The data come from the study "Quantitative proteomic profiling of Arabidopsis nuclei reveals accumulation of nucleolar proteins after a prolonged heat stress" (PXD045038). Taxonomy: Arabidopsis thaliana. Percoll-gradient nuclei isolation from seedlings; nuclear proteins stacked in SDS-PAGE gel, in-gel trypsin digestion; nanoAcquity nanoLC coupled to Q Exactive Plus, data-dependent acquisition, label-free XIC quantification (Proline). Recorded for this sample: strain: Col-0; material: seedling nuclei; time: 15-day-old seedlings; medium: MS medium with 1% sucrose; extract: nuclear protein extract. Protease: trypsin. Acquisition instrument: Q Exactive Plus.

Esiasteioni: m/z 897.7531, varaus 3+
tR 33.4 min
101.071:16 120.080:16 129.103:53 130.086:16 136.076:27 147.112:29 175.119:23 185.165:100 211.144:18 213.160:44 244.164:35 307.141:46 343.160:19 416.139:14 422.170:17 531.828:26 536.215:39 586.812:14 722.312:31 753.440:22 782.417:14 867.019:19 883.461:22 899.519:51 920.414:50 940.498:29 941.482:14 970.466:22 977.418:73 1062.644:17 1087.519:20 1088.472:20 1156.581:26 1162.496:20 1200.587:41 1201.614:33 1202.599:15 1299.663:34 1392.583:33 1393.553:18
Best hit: IVGVEHFTGPYVN[Deamidated]DGQGPTSVNDC[Carbamidomethyl]K 85%; or IVGVEHFTGPYVNDGQGPTSVNDC[Carbamidomethyl]K at M+1 10%
A deamidated peptide is hard to tell from a heavier isotope of the unmodified one.
Modified residues: deamidation on N13 and carbamidomethylation on C24 | Chemical formula: C116H175N31O41S | Calculated monoisotopic mass: 2690.2282 Da | Matched intensity: 68% | Cleavages seen: 14 of 24 | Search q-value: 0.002 | Order taken from the database: I1-V2, G3-F7, P10-Y11, N13-D14, G15-Q16, P18-T19, S20-V21
Labelled peaks (top candidate):
101.071:16(imm(Q)) 120.080:16(imm(F)) 129.103:53(y1-H2O) 130.086:16(y1-NH3) 136.076:27(imm(Y)) 147.112:29(y1) 175.119:23(?) 185.165:100(a2) 211.144:18(?) 213.160:44(b2) 244.164:35(?) 307.141:46(y2) 343.160:19(GPTS internal) 416.139:14(N[Deamidated]DGQ internal) 422.170:17(y3) 531.828:26(?) 536.215:39(y4) 586.812:14(?) 722.312:31(y6) 753.440:22(?) 782.417:14(b7) 867.019:19(?) 883.461:22(b8) 899.519:51(?) 920.414:50(y8) 940.498:29(b9) 941.482:14(?) 970.466:22(?) 977.418:73(y9) 1062.644:17(?) 1087.519:20(?) 1088.472:20(y10-NH3) 1156.581:26(?) 1162.496:20(y11) 1200.587:41(b11) 1201.614:33(?) 1202.599:15(?) 1299.663:34(b12) 1392.583:33(y13) 1393.553:18(?)